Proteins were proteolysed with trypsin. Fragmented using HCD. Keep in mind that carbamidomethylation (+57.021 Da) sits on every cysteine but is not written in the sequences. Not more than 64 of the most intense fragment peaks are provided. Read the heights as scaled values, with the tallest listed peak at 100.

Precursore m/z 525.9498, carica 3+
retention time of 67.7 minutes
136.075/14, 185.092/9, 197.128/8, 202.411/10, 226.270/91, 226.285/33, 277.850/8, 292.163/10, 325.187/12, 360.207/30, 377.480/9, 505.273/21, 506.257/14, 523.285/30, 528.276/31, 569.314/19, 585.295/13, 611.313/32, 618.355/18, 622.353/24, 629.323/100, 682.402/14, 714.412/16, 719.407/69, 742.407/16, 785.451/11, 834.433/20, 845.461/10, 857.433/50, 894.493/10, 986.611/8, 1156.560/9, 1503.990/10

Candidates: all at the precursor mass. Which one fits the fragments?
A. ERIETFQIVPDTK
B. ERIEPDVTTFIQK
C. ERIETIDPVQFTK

C: ERIETIDPVQFTK. Matched fragment ions of the b and y series: 2 for A, 1 for B and 9 for C.

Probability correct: 99%
Explained peaks:
523.285  y4
622.353  y5
719.407  y6
360.207  y6++
834.433  y7
528.276  b4
629.323  b5
742.407  b6
857.433  b7
505.273  y4-H2O
506.257  y4-NH3
611.313  b5-H2O
714.412  a6
197.128  internal PV
325.187  internal PVQ